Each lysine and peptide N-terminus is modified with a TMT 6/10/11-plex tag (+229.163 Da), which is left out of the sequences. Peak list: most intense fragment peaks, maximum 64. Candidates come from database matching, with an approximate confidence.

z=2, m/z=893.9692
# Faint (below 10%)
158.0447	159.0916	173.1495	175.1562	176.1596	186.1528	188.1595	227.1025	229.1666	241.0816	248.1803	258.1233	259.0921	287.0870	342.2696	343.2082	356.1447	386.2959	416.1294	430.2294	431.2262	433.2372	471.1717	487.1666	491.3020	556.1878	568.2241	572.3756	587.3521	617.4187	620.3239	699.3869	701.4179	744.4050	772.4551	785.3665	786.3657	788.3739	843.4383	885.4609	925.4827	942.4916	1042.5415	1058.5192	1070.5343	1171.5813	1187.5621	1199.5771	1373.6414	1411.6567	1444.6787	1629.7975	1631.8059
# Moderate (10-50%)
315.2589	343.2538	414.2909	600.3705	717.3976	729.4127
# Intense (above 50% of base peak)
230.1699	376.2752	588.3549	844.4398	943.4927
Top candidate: IAWEDPEEPDK, probability 0.99
Mass error: +2.7 ppm
Intensity explained: 88%
Bond coverage: 9 of 10
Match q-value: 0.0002
Neutral mass: 1785.924 Da
Interpreted peaks:
* 159.0916 = Imm-W
* 227.1025 = PE internal
* 230.1699 = intact tag
* 241.0816 = EE-18 internal
* 258.1233 = AW internal
* 259.0921 = EE internal
* 315.2589 = a1
* 343.2538 = b1
* 356.1447 = PEE internal
* 376.2752 = y1
* 386.2959 = a2
* 414.2909 = b2
* 471.1717 = EDPE internal
* 491.3020 = y2
* 568.2241 = PEEPD internal
* 572.3756 = a3
* 588.3549 = y3
* 600.3705 = b3
* 699.3869 = y4-18
* 701.4179 = a4
* 717.3976 = y4
* 729.4127 = b4
* 844.4398 = b5
* 885.4609 = p-17^2
* 925.4827 = y6-18
* 943.4927 = y6
* 1042.5415 = a7
* 1058.5192 = y7
* 1070.5343 = b7
* 1171.5813 = a8
* 1187.5621 = y8
* 1199.5771 = b8
* 1373.6414 = y9
* 1411.6567 = b10
* 1444.6787 = y10

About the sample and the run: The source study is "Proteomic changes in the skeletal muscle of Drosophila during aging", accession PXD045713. The sample was taken from Drosophila melanogaster. Sample conditions: run type: fraction series; strain: w1118; material: thorax (skeletal muscle), male; mixed conditions: age 1 week and 8 weeks; fraction: 8. Protein digestion was performed with trypsin. Instrument: Orbitrap Fusion, HCD.